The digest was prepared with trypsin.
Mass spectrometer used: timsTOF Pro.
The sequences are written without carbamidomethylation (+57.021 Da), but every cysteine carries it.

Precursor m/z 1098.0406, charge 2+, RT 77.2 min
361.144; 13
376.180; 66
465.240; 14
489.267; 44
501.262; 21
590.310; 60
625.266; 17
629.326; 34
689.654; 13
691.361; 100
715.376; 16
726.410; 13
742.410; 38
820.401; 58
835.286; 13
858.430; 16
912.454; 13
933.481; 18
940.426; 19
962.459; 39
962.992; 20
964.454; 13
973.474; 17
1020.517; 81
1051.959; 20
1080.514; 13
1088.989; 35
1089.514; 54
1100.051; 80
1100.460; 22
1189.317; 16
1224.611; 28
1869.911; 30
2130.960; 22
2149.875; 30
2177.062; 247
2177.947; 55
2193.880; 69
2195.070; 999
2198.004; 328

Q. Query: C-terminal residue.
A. K, lysine.

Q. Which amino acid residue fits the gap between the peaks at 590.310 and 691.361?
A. Observed 101.051, residue mass 101.048, matched to threonine (T).

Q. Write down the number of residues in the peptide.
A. The peptide is 20 residues long.

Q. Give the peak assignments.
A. y3 +DNK 376.180, y4 +L 489.267, y5 +T 590.310, y6 +T 691.361, y7 +E 820.401, y8 +L 933.481, y9 +S 1020.517, y11 +GF 1224.611, y17++ 962.459, b5 501.262, b6 +Q 629.326, b7 +L 742.410, prec-NH3++ 1089.514, prec 2195.070

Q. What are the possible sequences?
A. ASITQQLDNGFSLETTLDNK - secure

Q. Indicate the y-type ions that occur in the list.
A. y3, y4, y5, y6, y7, y8, y9, y11 and y17.

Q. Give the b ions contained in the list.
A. b5, b6 and b7.